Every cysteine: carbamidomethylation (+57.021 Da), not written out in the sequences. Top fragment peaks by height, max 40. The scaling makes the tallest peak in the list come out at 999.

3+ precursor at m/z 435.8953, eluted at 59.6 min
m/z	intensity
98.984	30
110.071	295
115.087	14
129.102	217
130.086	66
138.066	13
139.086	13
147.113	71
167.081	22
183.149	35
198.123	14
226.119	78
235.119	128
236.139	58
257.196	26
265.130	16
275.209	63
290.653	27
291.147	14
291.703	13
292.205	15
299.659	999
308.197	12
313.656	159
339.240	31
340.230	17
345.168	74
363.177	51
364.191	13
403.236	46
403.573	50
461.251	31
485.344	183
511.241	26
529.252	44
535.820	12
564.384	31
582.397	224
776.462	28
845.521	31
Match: HPQPS[Phospho]PPPIKK [99%]
Modified residues: phosphorylation on S5
Theoretical neutral mass: 1304.6642 Da
Matched intensity: 58%
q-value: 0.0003
Stretches of unproven order: H1-P2, P4-S5, P8-I9
Fragment assignments:
98.984	30	unassigned
110.071	295	imm(H)
115.087	14	unassigned
129.102	217	y1-H2O
130.086	66	y1-NH3
138.066	13	unassigned
139.086	13	unassigned
147.113	71	y1
167.081	22	unassigned
183.149	35	unassigned
198.123	14	PQ-CO internal
226.119	78	PQ internal
235.119	128	b2
236.139	58	unassigned
257.196	26	y2-H2O
265.130	16	b5-H3PO4++
275.209	63	y2
290.653	27	unassigned
291.147	14	unassigned
291.703	13	y5++
292.205	15	unassigned
299.659	999	unassigned
308.197	12	PPI internal
313.656	159	b6-H3PO4++
339.240	31	PIK internal
340.230	17	y6++
345.168	74	b3-H2O
363.177	51	b3
364.191	13	unassigned
403.236	46	prec-H3PO4+++
403.573	50	prec-H3PO4+++ iso1
461.251	31	unassigned
485.344	183	y4
511.241	26	unassigned
529.252	44	b5-H3PO4
535.820	12	y10-H3PO4++
564.384	31	unassigned
582.397	224	y5
776.462	28	unassigned
845.521	31	y8-H3PO4

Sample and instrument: Biological source: Caenorhabditis elegans. The sample: material: whole animals, neuronal proteins labelled by TurboID; genotype: pan-neuronal pkc-1(A160E) gain of function; pan-neuronal TurboID; time: young adult; extract: streptavidin-enriched proteins, phosphopeptides. Protease: trypsin. MS2 spectra: HCD, acquired on Q Exactive HF.